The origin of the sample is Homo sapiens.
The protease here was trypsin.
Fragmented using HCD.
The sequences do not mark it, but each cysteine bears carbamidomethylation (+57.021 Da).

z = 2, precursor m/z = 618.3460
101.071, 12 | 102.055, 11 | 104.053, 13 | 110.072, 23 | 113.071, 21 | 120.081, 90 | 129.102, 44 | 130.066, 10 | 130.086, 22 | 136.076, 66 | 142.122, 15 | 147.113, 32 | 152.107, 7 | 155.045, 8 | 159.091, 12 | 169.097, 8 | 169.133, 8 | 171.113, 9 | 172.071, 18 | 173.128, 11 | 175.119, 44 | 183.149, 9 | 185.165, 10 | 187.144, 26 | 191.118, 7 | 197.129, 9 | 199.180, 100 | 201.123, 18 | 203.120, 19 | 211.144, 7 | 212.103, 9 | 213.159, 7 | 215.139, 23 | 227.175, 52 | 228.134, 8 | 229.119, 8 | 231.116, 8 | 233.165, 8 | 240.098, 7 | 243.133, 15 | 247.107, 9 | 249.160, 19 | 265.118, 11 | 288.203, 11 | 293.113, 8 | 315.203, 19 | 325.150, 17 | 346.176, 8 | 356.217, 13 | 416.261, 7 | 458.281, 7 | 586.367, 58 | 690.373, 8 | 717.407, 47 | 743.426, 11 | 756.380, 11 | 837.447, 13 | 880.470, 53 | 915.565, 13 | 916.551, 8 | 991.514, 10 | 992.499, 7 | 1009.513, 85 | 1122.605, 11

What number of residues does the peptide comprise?
Number of residues: 10.

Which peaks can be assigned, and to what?
175.119 (y1 +R); 288.203 (y2 +L); 416.261 (y3 +Q); 586.367 (y5 +GL); 717.407 (y6 +M); 880.470 (y7 +Y); 1009.513 (y8 +E); 1122.605 (y9 +L); 227.175 (b2 +LL); 356.217 (b3 +E); 199.180 (a2); 171.113 (GL internal); 215.139 (LE-CO internal); 243.133 (LE internal); 265.118 (EY-CO internal); 293.113 (EY internal); 101.071 (imm(Q)); 102.055 (imm(E)); 104.053 (imm(M)); 136.076 (imm(Y))

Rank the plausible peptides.
LLEYMGLQLR (99%)